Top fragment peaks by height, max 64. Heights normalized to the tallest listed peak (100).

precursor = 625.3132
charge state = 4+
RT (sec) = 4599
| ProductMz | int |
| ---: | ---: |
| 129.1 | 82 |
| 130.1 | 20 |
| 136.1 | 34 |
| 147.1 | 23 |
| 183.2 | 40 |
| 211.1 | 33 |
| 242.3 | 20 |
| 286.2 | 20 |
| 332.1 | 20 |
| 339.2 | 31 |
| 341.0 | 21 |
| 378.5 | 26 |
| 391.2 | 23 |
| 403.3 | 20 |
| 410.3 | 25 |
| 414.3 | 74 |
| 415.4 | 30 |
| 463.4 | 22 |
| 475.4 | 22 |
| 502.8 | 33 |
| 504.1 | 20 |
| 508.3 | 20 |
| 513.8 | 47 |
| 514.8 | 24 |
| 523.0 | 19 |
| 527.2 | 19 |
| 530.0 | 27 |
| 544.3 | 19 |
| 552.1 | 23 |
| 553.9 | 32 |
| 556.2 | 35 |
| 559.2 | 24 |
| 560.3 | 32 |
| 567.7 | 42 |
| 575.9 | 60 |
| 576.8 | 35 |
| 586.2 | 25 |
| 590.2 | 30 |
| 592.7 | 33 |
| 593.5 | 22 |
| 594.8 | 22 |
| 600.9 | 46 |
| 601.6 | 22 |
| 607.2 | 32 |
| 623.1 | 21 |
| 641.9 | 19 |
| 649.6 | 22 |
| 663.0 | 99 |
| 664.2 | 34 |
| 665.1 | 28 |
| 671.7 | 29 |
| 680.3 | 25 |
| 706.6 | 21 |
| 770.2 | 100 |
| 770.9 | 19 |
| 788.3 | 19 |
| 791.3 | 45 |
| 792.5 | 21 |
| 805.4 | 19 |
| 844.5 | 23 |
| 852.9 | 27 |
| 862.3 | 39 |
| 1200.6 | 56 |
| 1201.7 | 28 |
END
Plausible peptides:
- ERDFDQAPLKPNQS(ph)SYKPIGK: moderate
- ERDFDQAPLKPNQSSY(ph)KPIGK: very weak
- ERDFDQAPLKPNQSS(ph)YKPIGK: very weak
Taxon: Saccharomyces cerevisiae
Precursor neutral mass: 2497.224 Da
Peak assignments (best match):
b5 or b17-H3PO4³⁺: 663.0
y1-H2O: 129.1
y4: 414.3
b10: 1200.6
b6: 791.3
b7: 862.3
imm. Y: 136.1
b10+i: 1201.7
y1: 147.1
b11²⁺: 649.6
b12²⁺: 706.6
b5²⁺: 332.1
b2: 286.2
y9²⁺: 544.3
y15-H3PO4²⁺ or b14-H3PO4²⁺: 805.4

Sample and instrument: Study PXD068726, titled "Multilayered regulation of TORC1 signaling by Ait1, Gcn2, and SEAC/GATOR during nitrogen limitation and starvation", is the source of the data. Species sampled: Saccharomyces cerevisiae. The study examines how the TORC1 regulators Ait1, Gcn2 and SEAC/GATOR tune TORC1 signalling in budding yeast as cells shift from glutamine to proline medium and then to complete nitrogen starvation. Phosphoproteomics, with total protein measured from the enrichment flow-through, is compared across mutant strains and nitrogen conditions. Enzymatic digestion was performed using trypsin. Instrument: Orbitrap Fusion Lumos. Fragment m/z values are accurate only to about 0.5.